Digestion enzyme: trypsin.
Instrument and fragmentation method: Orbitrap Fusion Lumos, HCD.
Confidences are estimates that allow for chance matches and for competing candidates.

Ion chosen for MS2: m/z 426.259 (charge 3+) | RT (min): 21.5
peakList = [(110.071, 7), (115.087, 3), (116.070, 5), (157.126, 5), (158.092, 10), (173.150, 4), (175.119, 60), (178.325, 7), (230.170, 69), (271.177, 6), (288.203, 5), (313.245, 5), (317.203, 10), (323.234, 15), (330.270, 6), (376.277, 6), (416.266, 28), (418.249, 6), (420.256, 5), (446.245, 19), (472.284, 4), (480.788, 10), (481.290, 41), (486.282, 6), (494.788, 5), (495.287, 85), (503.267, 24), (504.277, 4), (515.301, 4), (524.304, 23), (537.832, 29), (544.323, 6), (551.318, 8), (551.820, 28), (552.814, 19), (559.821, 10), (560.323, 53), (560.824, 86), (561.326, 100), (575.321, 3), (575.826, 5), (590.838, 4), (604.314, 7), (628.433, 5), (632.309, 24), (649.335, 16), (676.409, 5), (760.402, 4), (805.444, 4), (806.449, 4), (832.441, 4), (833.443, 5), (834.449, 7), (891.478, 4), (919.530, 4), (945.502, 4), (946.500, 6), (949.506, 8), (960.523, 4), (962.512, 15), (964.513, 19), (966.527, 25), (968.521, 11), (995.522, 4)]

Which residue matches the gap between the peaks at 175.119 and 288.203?
Observed difference: 113.084. Matching residue: leucine or isoleucine (L/I). Residue mass: 113.084.

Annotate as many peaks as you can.
158.09 (y1-NH3), 175.12 (y1), 230.17 (intact tag), 271.18 (y2-NH3), 288.20 (y2), 317.20 (b1), 323.23 (y3²⁺), 416.27 (y5²⁺), 418.25 (a2), 420.26 (parent-H2O³⁺), 446.25 (b2), 480.79 (y6²⁺), 486.28 (b5-H2O²⁺), 495.29 (b5²⁺), 503.27 (b3), 604.31 (a4), 628.43 (y3-NH3), 632.31 (b4)

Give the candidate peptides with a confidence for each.
[+229.1629]-SEGEK[+229.1629]IR (0.99)